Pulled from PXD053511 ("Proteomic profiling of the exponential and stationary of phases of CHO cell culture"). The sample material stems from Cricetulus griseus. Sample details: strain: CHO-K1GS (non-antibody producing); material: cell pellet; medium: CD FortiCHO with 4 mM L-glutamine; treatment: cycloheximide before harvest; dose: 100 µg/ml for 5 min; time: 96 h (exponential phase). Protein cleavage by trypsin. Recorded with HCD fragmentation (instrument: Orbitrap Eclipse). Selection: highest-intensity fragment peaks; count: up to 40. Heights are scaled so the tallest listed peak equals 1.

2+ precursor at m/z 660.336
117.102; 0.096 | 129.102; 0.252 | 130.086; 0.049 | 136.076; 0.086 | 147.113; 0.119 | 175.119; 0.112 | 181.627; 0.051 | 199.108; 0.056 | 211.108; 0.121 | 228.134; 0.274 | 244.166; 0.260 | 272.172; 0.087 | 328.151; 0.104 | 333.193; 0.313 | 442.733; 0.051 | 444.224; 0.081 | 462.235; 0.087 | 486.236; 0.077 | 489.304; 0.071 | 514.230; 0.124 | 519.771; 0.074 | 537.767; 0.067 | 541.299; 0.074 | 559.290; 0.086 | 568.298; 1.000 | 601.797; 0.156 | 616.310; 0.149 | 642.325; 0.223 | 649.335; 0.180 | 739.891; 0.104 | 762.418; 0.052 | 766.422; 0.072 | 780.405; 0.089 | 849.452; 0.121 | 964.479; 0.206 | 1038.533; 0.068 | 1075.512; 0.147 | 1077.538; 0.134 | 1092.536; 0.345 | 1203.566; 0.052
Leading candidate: VQQDSIC(+57.02)TQLK
Confidence: firm
Other contenders: none close
Mods: carbamidomethylation on C7; Monoisotopic mass: 1318.6551 Da; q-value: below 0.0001; Source protein: Transmembrane channel-like protein (Tmc6, A0A9J7H213); Residues whose order the peaks leave open: V1-Q2, T8-L10
Assignments: 1092.536 is y(9), 228.134 is b(2), 129.102 is y(1)-H2O, 964.479 is y(8), 649.335 is y(5), 601.797 is y(10)-H2O++, 1075.512 is y(9)-NH3, 849.452 is y(7), 211.108 is b(2)-NH3, 147.113 is y(1), 489.304 is y(4), 537.767 is y(9)-H2O++, 762.418 is y(6), 1203.566 is y(10)-NH3, 130.086 is y(1)-NH3